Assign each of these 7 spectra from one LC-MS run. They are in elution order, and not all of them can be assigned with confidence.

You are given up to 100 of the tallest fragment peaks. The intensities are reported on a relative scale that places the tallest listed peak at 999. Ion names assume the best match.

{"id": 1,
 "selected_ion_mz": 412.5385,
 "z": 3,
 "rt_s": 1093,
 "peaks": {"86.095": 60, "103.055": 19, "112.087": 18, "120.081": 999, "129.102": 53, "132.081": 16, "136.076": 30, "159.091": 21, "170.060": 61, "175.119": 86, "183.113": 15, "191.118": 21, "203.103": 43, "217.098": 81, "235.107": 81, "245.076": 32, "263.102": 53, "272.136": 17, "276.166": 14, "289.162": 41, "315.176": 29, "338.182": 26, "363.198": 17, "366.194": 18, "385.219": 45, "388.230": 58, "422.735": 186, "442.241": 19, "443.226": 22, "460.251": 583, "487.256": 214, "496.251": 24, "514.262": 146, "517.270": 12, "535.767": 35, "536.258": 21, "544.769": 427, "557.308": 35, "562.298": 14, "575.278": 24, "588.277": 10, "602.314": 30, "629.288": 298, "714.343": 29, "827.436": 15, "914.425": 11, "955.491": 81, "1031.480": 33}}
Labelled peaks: 86.095 = imm L/I, 112.087 = imm R-NH3, 120.081 = imm F, 175.119 = y1, 235.107 = a2, 245.076 = DE internal, 263.102 = b2, 272.136 = RD internal, 276.166 = y2, 363.198 = y3, 366.194 = y6++, 385.219 = LRD internal, 422.735 = y7++, 442.241 = y4-H2O, 443.226 = y4-NH3, 460.251 = y4, 487.256 = y8++, 514.262 = DELR internal, 535.767 = y9-H2O++, 536.258 = y9-NH3++, 544.769 = y9++, 575.278 = y5, 827.436 = y7-NH3, 955.491 = y8-H2O
Best match: FDELRDPSTR [confident]
Modified residues: none
Theoretical neutral mass: 1234.5942 Da
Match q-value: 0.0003

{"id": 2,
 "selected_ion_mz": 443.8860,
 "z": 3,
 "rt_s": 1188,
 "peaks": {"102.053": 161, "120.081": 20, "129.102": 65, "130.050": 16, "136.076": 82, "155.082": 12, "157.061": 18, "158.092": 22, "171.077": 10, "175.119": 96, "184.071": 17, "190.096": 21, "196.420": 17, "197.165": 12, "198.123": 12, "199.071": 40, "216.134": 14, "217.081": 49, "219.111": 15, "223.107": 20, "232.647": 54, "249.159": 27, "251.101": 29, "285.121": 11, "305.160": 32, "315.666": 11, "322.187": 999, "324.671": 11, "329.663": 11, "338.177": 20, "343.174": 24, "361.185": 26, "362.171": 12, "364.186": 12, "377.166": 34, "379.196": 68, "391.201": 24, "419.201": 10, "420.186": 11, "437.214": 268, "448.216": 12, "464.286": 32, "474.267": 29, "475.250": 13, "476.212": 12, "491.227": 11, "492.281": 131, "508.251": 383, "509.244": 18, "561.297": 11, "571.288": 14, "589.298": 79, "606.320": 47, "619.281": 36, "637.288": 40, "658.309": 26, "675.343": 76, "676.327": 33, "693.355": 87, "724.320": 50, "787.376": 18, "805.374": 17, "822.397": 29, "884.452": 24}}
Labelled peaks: 102.053 = imm E, 120.081 = imm F, 136.076 = imm Y, 158.092 = y1-NH3, 175.119 = y1, 198.123 = b2-H2O, 199.071 = SE-H2O internal, 216.134 = b2, 217.081 = SE internal, 219.111 = y3++, 223.107 = SY-CO internal, 251.101 = SY internal, 305.160 = y2-NH3, 322.187 = y2, 338.177 = b6-H2O++, 361.185 = b3-H2O, 362.171 = b3-NH3, 364.186 = SYI internal, 379.196 = b3, 419.201 = y3-H2O, 420.186 = y3-NH3, 437.214 = y3, 464.286 = a4, 474.267 = b4-H2O, 475.250 = b4-NH3, 491.227 = y4-NH3, 492.281 = b4, 508.251 = y4, 589.298 = b5-NH3, 606.320 = b5, 619.281 = y5-H2O, 637.288 = y5, 675.343 = b6-H2O, 676.327 = b6-NH3, 693.355 = b6, 724.320 = y6, 805.374 = b7-NH3, 822.397 = b7
Best match: KSYINSEAN(deam)FR [confident]
Modified residues: deamidation on N9
Theoretical neutral mass: 1328.6361 Da
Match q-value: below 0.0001

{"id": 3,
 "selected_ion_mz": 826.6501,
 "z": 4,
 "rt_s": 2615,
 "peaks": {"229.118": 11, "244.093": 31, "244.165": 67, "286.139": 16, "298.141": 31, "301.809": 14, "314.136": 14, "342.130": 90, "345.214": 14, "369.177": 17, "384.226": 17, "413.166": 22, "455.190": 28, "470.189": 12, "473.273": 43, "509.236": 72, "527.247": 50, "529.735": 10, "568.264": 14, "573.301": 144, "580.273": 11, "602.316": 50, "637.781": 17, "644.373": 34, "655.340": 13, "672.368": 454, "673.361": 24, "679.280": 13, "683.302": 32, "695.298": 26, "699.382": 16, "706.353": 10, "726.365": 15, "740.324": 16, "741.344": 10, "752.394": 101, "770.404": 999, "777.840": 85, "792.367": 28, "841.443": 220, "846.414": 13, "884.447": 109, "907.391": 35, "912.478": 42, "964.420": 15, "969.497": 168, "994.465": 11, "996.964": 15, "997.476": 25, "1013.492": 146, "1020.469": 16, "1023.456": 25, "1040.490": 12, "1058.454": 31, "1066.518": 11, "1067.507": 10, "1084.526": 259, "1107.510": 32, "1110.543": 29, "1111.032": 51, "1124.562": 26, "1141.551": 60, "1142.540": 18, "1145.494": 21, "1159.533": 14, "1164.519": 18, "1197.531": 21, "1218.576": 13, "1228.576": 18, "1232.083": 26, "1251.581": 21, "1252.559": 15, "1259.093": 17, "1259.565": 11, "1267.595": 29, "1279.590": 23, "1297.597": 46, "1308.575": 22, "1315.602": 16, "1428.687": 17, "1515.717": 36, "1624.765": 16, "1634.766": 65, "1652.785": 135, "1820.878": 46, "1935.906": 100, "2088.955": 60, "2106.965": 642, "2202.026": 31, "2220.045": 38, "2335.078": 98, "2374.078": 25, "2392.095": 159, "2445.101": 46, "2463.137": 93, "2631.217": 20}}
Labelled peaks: 229.118 = EV internal, 244.093 = ADG internal, 244.165 = y2, 286.139 = LN(deam)G internal, 298.141 = PAE internal, 342.130 = PDE internal, 345.214 = y3, 369.177 = APAE internal, 384.226 = y4-H2O, 413.166 = PDEA internal, 455.190 = PADGN internal, 470.189 = PDEAG internal, 473.273 = y5, 527.247 = PAEAGT internal, 573.301 = b5, 602.316 = y6, 644.373 = a6, 655.340 = b6-NH3, 672.368 = b6, 673.361 = y7, 752.394 = b7-NH3, 770.404 = y8, 841.443 = y9, 884.447 = b8, 912.478 = y10, 969.497 = y11, 996.964 = b20++, 1013.492 = b9, 1066.518 = b10-H2O, 1067.507 = b10-NH3, 1084.526 = b10, 1110.543 = b22++, 1141.551 = b11, 1159.533 = b23-NH3++, 1228.576 = b12, 1232.083 = b25++, 1259.093 = b26-NH3++, 1259.565 = y27-NH3++, 1267.595 = b26++, 1297.597 = b13-H2O, 1315.602 = b13, 1428.687 = b14, 1515.717 = b15, 1634.766 = b16-H2O, 1652.785 = b16, 1820.878 = b18, 1935.906 = b19, 2088.955 = b21-H2O, 2106.965 = b21, 2202.026 = b22-H2O, 2220.045 = b22, 2335.078 = b23, 2374.078 = b24-H2O, 2392.095 = b24, 2445.101 = b25-H2O, 2463.137 = b25, 2631.217 = b27
Best match: RSSLEVPDEAGSSLSHPADGNLN(deam)GAAPAEAGTPK [fairly confident]; or RSSLEVPDEAGSSLSHPADGN(deam)LNGAAPAEAGTPK [doubtful]
Too few site-determining ions to place the modification firmly.
Modified residues: deamidation on N23
Theoretical neutral mass: 3302.5651 Da
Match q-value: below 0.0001

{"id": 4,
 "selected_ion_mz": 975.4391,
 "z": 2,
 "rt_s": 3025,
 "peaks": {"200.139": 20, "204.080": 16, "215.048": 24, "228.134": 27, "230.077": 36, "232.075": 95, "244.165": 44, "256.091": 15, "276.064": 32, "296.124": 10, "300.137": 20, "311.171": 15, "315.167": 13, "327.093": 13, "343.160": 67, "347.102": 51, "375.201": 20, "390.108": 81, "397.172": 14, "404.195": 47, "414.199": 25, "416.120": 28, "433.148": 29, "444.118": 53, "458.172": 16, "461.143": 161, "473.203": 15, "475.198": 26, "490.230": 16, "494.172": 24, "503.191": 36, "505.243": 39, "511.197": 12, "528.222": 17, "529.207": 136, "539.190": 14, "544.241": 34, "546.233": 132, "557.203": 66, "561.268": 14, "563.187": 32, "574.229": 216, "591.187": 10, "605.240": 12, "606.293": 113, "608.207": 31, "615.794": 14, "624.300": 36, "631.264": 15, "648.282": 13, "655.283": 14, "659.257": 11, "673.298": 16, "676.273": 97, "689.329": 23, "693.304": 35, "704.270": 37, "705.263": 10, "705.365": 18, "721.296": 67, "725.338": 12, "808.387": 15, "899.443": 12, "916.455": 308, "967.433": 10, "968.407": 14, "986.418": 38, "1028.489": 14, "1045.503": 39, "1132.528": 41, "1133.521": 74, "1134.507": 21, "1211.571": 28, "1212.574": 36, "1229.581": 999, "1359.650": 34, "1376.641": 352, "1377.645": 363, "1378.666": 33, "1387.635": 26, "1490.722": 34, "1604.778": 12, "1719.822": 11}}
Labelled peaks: 200.139 = NI-CO internal, 204.080 = a2, 228.134 = NI internal, 230.077 = N(deam)N internal, 232.075 = b2, 244.165 = y2, 276.064 = C(cam)N(deam) internal, 311.171 = PNV internal, 315.167 = NVT internal, 343.160 = N(deam)NI internal, 347.102 = b3, 375.201 = NIF internal, 390.108 = C(cam)N(deam)N internal, 404.195 = y3, 433.148 = a4, 444.118 = b4-NH3, 461.143 = b4, 490.230 = N(deam)NIF internal, 503.191 = C(cam)N(deam)NI internal, 505.243 = y4, 546.233 = a5, 557.203 = b5-NH3, 574.229 = b5, 606.293 = y5, 624.300 = PSEPNV internal, 673.298 = PNVTTC(cam) internal, 693.304 = a6, 704.270 = b6-NH3, 705.365 = y6, 721.296 = b6, 916.455 = y8, 1045.503 = y9, 1132.528 = y10, 1211.571 = y11-H2O, 1212.574 = y11-H2O iso1, 1229.581 = y11, 1376.641 = y12, 1377.645 = y12 iso1
Best match: AC(cam)N(deam)NIFPSEPNVTTC(cam)PK [fairly confident]
Modified residues: carbamidomethylation on C2, deamidation on N3 and carbamidomethylation on C15
Theoretical neutral mass: 1948.8659 Da

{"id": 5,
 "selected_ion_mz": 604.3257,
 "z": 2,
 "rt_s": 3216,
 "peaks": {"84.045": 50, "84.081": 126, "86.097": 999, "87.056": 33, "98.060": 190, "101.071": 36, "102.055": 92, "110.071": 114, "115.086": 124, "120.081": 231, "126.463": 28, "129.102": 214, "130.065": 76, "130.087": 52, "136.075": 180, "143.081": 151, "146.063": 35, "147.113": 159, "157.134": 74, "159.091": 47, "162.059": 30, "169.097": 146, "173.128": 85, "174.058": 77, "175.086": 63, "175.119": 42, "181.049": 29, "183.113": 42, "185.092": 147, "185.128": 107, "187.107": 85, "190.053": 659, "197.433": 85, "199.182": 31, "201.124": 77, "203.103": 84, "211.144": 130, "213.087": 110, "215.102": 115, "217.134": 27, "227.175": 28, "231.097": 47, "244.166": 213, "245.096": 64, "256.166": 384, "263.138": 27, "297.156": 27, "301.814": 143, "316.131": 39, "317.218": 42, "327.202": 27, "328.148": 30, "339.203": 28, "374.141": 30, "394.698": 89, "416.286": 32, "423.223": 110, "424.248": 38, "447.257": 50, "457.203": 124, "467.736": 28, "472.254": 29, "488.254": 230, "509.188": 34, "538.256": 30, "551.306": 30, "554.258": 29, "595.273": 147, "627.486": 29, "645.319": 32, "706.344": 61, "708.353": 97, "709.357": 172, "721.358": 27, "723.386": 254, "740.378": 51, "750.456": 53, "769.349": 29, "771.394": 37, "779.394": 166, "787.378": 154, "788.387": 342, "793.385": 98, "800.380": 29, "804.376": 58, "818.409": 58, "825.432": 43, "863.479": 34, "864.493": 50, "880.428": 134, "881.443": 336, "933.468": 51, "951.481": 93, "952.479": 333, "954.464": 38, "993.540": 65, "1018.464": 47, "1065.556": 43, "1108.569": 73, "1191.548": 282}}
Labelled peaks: 84.045 = imm E-H2O, 84.081 = imm K-NH3, 86.097 = imm L/I, 102.055 = imm E, 115.086 = a2, 120.081 = imm F, 129.102 = y1-H2O, 130.087 = y1-NH3, 143.081 = b2, 147.113 = y1, 256.166 = b3, 327.202 = b4, 423.223 = y3, 467.736 = y9-NH3++, 538.256 = y4, 595.273 = y5, 708.353 = y6, 709.357 = y6 iso1, 779.394 = y7, 880.428 = y8, 933.468 = y9-H2O, 951.481 = y9, 952.479 = y9 iso1
Best match: AALATALGDFEK via the M+1 peak [confident]
Modified residues: none
Theoretical neutral mass: 1205.6292 Da
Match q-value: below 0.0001

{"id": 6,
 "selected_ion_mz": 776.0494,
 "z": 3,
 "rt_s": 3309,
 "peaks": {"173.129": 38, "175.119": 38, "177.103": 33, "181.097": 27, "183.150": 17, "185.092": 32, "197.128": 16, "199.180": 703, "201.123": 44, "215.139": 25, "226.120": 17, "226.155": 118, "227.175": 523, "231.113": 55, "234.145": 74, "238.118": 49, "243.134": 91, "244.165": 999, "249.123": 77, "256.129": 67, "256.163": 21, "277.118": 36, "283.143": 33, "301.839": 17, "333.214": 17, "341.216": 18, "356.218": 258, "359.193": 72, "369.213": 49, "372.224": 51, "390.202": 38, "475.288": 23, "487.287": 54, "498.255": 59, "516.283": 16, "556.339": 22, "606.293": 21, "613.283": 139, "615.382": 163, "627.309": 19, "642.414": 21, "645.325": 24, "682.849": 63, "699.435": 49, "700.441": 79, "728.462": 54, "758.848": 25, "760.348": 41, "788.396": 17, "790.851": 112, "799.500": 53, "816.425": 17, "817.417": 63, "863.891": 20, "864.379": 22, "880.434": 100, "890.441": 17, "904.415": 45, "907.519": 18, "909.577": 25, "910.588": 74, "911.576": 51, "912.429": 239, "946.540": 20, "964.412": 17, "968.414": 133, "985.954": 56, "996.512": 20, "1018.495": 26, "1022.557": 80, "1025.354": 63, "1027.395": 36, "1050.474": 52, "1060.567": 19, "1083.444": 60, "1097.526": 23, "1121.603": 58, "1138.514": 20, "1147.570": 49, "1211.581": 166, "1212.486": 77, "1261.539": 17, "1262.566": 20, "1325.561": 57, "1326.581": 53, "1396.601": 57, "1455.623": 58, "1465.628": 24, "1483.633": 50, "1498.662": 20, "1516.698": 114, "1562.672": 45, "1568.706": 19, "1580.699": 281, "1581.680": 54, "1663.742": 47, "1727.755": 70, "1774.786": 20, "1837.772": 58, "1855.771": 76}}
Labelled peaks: 185.092 = PS internal, 199.180 = a2, 215.139 = LE-CO internal, 226.155 = y2-H2O, 227.175 = b2, 238.118 = PSA-H2O internal, 243.134 = LE internal, 244.165 = y2, 249.123 = EF-CO internal, 256.129 = PSA internal, 277.118 = EF internal, 356.218 = b3, 359.193 = y3, 369.213 = PSAL internal, 372.224 = KKD internal, 390.202 = LEF internal, 487.287 = y4, 498.255 = PSALE internal, 606.293 = y10++, 613.283 = PSALED internal, 615.382 = y5, 728.462 = y6, 799.500 = y7, 863.891 = y15++, 880.434 = y16-CH4SO++, 912.429 = y16++, 946.540 = y8, 985.954 = y17++, 1050.474 = y18++, 1060.567 = y9, 1147.570 = y10-CH4SO, 1211.581 = y10, 1326.581 = y11, 1455.623 = y12, 1568.706 = y13
Best match: LLEFPSALEDC(triox)NM(ox)AIKKDPK [fairly confident]
Modified residues: trioxidation on C11 and oxidation on M13
Theoretical neutral mass: 2325.1232 Da
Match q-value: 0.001

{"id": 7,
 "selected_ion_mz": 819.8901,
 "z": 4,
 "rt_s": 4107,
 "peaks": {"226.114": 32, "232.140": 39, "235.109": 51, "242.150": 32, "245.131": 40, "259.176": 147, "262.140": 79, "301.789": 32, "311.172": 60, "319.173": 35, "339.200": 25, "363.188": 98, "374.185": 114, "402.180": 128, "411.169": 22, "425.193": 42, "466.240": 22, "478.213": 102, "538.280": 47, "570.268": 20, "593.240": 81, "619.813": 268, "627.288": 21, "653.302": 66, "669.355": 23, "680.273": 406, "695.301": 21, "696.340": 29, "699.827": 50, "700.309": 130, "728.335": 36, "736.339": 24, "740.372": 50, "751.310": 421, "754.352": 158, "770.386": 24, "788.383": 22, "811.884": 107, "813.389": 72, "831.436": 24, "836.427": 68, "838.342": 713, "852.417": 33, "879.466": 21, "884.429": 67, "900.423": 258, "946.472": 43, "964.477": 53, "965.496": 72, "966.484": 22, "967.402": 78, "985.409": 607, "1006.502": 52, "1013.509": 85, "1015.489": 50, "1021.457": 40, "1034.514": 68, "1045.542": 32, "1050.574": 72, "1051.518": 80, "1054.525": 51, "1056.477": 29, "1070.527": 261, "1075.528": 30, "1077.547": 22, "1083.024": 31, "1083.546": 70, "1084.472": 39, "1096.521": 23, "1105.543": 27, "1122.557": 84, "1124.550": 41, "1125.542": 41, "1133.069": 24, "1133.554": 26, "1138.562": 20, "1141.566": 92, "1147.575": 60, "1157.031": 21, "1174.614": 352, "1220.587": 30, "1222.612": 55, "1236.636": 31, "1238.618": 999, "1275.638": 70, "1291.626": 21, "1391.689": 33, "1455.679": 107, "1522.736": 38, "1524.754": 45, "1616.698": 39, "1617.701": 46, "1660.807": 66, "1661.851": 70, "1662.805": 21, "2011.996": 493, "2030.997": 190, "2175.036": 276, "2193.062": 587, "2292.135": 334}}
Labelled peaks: 245.131 = b2, 262.140 = y2, 363.188 = y3, 425.193 = TWH internal, 478.213 = y4, 538.280 = b5, 593.240 = y5, 653.302 = b6, 680.273 = y6, 736.339 = b7-H2O, 751.310 = y7, 754.352 = b7, 813.389 = b22+++, 838.342 = y8, 946.472 = b9-H2O, 964.477 = b9, 967.402 = y9-H2O, 985.409 = y9, 1006.502 = b19-NH3++, 1051.518 = b10, 1084.472 = y10, 1096.521 = b20++, 1122.557 = b11, 1616.698 = y15, 1617.701 = y15 iso1, 2011.996 = b19-NH3, 2175.036 = b20-NH3
Best match: IMVGHDTPISAITWHPNGTYVFSASDDTDK via the M+1 peak [leaning]; or IMVGHDTPISAITWHPN(deam)GTYVFSASDDTDK [doubtful]
Deamidation and a 13C precursor both add about 1 Da.

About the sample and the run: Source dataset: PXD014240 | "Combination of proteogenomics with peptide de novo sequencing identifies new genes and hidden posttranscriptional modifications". Origin (species): Sordaria macrospora. Conditions of this sample: strain: R19027 (wild type); genotype: wild type; genome: PRJNA391581; material: mycelium; time: 7 days; medium: BMM liquid medium; method: trypsin digestion, pH 8. Cleaved with trypsin.